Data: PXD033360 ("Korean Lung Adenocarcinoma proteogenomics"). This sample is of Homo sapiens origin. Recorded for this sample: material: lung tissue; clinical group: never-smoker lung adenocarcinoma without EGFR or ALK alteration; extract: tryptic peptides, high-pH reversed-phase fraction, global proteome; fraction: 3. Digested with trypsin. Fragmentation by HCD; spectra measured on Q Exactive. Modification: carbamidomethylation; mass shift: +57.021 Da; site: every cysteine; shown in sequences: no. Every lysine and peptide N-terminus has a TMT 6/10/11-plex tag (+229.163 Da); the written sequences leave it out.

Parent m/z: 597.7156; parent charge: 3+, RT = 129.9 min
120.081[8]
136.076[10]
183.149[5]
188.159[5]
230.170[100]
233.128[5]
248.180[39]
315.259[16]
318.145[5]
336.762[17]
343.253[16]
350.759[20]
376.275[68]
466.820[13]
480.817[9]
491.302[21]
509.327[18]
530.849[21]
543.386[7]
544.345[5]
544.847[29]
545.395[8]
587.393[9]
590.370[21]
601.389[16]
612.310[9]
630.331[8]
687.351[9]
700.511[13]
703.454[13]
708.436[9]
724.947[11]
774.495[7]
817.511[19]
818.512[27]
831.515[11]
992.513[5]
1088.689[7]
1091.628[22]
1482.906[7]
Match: LKPYGALVDK
Chance of being right: 0.99
Other candidates: none
PTMs: only the fixed ones
Formula: C76[13C]12H146N15[15N]3O20
Theoretical neutral mass: 1790.1274 Da
Bond coverage: 8 of 9
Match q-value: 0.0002
Species: Homo sapiens
Measured neutral mass: 1790.125 Da
Fragment assignments: {"tag ion": 230.170, "y1": 376.275, "b6²⁺": 544.847, "y8": 1091.628, "y3": 590.370, "y2": 491.302, "b2²⁺": 350.759, "b5²⁺": 509.327, "b1": 343.253, "b7²⁺": 601.389, "a1": 315.259, "y4": 703.454, "b2": 700.511, "y6": 831.515, "y9²⁺": 724.947, "imm. Y": 136.076, "b9²⁺": 708.436, "b4²⁺": 480.817, "y5": 774.495, "b6": 1088.689, "internal PYG": 318.145}